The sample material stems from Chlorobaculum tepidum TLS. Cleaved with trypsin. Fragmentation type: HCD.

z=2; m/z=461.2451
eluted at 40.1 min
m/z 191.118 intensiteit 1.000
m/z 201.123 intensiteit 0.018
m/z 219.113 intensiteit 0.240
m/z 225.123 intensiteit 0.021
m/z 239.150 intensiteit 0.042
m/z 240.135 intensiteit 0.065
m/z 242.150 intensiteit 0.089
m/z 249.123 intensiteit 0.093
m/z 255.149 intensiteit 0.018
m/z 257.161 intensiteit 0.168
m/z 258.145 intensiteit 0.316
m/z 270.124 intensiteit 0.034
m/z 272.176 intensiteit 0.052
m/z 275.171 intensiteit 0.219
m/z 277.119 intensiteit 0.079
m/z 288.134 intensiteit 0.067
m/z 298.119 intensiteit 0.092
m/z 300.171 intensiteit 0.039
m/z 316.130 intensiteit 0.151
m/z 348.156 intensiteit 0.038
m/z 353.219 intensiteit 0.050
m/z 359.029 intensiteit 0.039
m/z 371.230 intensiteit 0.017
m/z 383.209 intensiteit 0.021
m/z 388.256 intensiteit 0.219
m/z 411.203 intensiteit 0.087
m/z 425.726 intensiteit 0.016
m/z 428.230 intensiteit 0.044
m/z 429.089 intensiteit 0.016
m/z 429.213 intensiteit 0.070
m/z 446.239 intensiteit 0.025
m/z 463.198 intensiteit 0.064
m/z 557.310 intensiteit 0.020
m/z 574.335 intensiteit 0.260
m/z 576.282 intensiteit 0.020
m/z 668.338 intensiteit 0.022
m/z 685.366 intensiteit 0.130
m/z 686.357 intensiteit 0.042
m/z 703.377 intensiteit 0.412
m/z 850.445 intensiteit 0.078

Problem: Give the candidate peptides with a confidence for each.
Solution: AFEWLQK [almost certain, 99%]

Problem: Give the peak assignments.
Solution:
y(2)+: 275.17
y(3)+: 388.26
y(4)+: 574.34
y(5)+: 703.38
y(6)+: 850.45
y(6)++: 425.73
b(2)+: 219.11
b(3)+: 348.16
y(2)-H2O+: 257.16
y(2)-NH3+: 258.15
y(3)-NH3+: 371.23
y(4)-NH3+: 557.31
y(5)-H2O+: 685.37
y(5)-NH3+: 686.36
a(2)+: 191.12
internal LQ: 242.15
internal FE-CO: 249.12
internal WL-CO: 272.18
internal FE: 277.12
internal EW-CO: 288.13
internal EW-H2O: 298.12
internal WL: 300.17
internal EW: 316.13
internal EWL-H2O: 411.20
internal WLQ: 428.23
internal EWL: 429.21
internal FEW: 463.20
internal FEWL: 576.28

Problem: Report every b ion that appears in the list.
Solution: b2 and b3.